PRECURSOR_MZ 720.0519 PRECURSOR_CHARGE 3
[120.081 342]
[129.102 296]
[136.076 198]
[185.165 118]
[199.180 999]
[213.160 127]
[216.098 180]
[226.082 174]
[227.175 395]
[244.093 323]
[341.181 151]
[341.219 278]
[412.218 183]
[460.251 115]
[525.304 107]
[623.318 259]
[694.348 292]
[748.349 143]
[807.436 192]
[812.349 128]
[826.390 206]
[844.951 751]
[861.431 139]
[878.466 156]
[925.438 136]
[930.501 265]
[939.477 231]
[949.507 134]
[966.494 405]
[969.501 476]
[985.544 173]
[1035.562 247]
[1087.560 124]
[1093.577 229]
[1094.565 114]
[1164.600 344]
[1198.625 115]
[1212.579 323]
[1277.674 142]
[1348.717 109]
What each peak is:
930.501	y9
1164.600	y11 +AY
1277.674	y12 +I
1348.717	y13 +A
844.951	y17++
966.494	y19++ +NE
227.175	b2 +II
341.219	b3 +N
199.180	a2
136.076	Y immonium
Proposed sequence: IINEPTAAAIAYGLDRRGAGE
Confidence: 0.90
Chemical formula: C93H152N28O31
Calculated monoisotopic mass: 2157.1178 Da
Precursor mass error: +7.4 ppm
Matched intensity: 40%
Species: Homo sapiens
Residues the ladder does not order: P5-A8, A11-Y12, G13-E21

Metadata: The sample was prepared from Homo sapiens. Fragmentation method: HCD.